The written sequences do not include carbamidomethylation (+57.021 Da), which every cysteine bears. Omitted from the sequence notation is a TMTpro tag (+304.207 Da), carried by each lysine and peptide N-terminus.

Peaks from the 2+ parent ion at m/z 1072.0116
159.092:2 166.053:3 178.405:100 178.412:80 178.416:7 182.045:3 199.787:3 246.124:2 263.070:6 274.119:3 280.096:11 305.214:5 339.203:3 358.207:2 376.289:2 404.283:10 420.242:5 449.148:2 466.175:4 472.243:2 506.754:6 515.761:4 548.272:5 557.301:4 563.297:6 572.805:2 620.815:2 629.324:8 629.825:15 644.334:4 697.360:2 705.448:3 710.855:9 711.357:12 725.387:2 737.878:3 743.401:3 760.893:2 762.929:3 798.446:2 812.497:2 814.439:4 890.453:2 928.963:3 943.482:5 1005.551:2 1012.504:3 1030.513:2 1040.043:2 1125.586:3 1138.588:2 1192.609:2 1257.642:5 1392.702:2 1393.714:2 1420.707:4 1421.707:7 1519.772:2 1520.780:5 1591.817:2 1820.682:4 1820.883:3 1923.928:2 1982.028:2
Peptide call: DHSVAESLNYVASWNM[+15.9949]
Assignment confidence: 99%
Close rivals: none found
Formula: C87[13C]7H140N22[15N]2O31S
Explained intensity: 30%
Bonds covered: 13 of 15
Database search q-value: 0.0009
Source protein: Delta(3,5)-Delta(2,4)-dienoyl-CoA isomerase, mitochondrial (ECH1, Q13011)
Position in protein: 284-299
Taxon: Homo sapiens
Labelled peaks:
166.053,y1
280.096,y2
466.175,y3
420.242,b1
557.301,b2
644.334,b3
743.401,b4
814.439,b5
943.482,b6
1030.513,b7
1257.642,b9
629.324,b9++
1420.707,b10
710.855,b10++
1519.772,b11
263.070,y2-NH3
449.148,y3-NH3
725.387,b4-H2O
1012.504,b7-H2O
1125.586,b8-H2O
563.297,b8-H2O++
620.815,b9-NH3++
1392.702,a10
159.092,W immonium
305.214,tag ion
711.357,b10++ M+1
1393.714,a10 M+1
1421.707,b10 M+1

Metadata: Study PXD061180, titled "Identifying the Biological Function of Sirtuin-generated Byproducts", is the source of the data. organism=Homo sapiens. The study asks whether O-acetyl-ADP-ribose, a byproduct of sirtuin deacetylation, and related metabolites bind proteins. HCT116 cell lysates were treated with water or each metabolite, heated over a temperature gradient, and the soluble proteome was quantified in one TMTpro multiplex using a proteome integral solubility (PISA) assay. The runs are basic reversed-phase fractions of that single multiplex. Sample conditions: strain: HCT116; material: cell lysate; extract: soluble fraction after 48-58 °C heat gradient; multiplexed treatments: water control, O-acetyl-ADP-ribose, ADP-ribose, nicotinamide, NAD, AMP (1 mM each). Protease for the digest: trypsin. These are HCD spectra acquired on Orbitrap Fusion Lumos.